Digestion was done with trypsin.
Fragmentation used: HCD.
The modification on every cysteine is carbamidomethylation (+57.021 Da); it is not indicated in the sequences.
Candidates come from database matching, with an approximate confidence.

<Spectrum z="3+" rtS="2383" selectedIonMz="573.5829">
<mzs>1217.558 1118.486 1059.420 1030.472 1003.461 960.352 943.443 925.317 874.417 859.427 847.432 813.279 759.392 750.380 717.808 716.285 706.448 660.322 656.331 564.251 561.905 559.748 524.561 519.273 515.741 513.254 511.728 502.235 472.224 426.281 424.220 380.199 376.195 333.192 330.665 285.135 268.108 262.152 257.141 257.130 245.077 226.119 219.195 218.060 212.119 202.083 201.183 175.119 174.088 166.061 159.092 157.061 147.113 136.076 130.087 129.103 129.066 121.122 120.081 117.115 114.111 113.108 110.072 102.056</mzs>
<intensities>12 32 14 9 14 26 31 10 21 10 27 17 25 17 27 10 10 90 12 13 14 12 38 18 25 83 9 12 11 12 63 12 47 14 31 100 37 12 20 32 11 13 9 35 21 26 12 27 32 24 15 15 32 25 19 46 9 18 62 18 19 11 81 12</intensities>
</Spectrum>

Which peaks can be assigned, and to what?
{"y1": 175.12, "y2": 262.15, "y3": 376.20, "y4": 513.25, "y4^2": 257.13, "y5": 660.32, "y5^2": 330.67, "y6": 759.39, "y6^2": 380.20, "y7": 874.42, "y8": 1003.46, "y8^2": 502.24, "y9": 1118.49, "y9^2": 559.75, "y10": 1217.56, "y12^2": 717.81, "y13^3": 524.56, "b2": 285.14, "b6": 716.29, "b8": 960.35, "b9": 1059.42, "a2": 257.14, "int(GC)": 218.06, "int(DE)": 245.08, "imm(E)": 102.06, "imm(H)": 110.07, "imm(F)": 120.08}

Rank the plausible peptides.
{"FHGCVDEDVFHNSR": "almost certain, 99%"}
Probably mixed in: NSGTEHWWK/2 at m/z 572.76, with y1 147.11, b2 202.08, y2 333.19, y3 519.27, y4 656.33, y7 943.44, y8 1030.47